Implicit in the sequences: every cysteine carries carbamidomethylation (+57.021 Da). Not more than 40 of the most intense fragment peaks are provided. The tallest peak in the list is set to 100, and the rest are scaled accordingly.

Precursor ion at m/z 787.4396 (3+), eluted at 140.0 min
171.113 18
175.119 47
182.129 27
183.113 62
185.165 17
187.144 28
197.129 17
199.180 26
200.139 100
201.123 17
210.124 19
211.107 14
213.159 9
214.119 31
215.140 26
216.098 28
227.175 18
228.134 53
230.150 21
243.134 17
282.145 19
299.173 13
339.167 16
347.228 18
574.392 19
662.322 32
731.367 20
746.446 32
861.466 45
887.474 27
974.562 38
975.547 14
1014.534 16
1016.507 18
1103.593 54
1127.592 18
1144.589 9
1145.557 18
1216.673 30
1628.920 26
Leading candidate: QVAGFTKPTTIIELDGDKVTVK [probable, 90%]
Elemental formula: C106H178N26O34; Precursor error: -1.2 ppm; Measured neutral mass: 2359.297 Da; Order taken from the database: Q1-V2, G4-K7, P8-I11, G16-D17, K18-V19, T20-K22
Identified fragments:
171.113 18 internal VA
175.119 47 ?
182.129 27 ?
183.113 62 internal VT-H2O
185.165 17 ?
187.144 28 ?
197.129 17 ?
199.180 26 internal II-CO
200.139 100 a2
201.123 17 internal VT
210.124 19 b2-H2O
211.107 14 b2-NH3
213.159 9 ?
214.119 31 ?
215.140 26 y4-NH3^2
216.098 28 ?
227.175 18 internal II
228.134 53 b2
230.150 21 internal TK
243.134 17 internal IE
282.145 19 b3-NH3
299.173 13 b3
339.167 16 b4-NH3
347.228 18 y3
574.392 19 y5
662.322 32 ?
731.367 20 ?
746.446 32 y7
861.466 45 y8
887.474 27 ?
974.562 38 y9
975.547 14 ?
1014.534 16 b10-NH3
1016.507 18 ?
1103.593 54 y10
1127.592 18 b11-NH3
1144.589 9 ?
1145.557 18 ?
1216.673 30 y11
1628.920 26 y15

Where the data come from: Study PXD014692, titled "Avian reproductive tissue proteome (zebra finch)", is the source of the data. Taxon: Taeniopygia guttata. Digestion enzyme: trypsin. MS instrument: Q Exactive | fragmentation: HCD.